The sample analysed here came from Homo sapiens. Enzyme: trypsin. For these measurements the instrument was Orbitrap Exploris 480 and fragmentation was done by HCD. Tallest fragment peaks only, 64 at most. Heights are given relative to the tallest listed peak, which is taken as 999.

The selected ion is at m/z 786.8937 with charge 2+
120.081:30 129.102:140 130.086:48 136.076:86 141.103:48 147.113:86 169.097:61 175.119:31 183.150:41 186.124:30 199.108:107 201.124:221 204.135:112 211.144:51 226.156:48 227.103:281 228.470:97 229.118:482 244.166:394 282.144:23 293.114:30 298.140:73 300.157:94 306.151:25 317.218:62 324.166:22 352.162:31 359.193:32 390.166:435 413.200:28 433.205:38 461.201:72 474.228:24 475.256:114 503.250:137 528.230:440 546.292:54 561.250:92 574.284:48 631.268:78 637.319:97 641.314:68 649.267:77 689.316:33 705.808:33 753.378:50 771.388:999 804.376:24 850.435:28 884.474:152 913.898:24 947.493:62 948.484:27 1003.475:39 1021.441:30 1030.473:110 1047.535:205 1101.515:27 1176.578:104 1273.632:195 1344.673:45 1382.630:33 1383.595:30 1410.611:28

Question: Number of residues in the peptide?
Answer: The peptide has 14 residues.

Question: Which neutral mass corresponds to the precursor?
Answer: 1571.773 Da, from (m/z − 1.00728) × 2.

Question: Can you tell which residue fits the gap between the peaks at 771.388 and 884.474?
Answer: Here the gap is 113.086, a match for leucine or isoleucine (L/I) with its residue mass of 113.084.

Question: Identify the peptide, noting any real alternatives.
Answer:
#1 VEAPEYIPISDDPK - 99%

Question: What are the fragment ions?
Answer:
147.113  y1+
244.166  y2+
359.193  y3+
561.250  y5+
771.388  y7+
884.474  y8+
1047.535  y9+
1176.578  y10+
1273.632  y11+
637.319  y11++
1344.673  y12+
229.118  b2+
300.157  b3+
689.316  b6+
129.102  y1-H2O+
130.086  y1-NH3+
226.156  y2-H2O+
753.378  y7-H2O+
282.144  b3-H2O+
201.124  a2+
141.103  AP-CO internal
169.097  AP internal
183.150  IP-CO internal
199.108  PE-CO internal
211.144  IP internal
227.103  PE internal
293.114  EY internal
298.140  EAP internal
390.166  PEY internal
413.200  PISD internal
461.201  APEY internal
503.250  PEYI internal
528.230  PISDD internal
136.076  Imm-Y

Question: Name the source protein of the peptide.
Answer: Lysine-rich nucleolar protein 1 (KNOP1, Q1ED39), residues 250 to 263.

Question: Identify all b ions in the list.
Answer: b2, b3 and b6.

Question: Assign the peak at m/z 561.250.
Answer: What appears at m/z 561.250 is y5+, namely the last 5 residues (SDDPK), charge 1+.

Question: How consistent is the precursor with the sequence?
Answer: Theory gives m/z 786.8932; the error is then +0.6 ppm.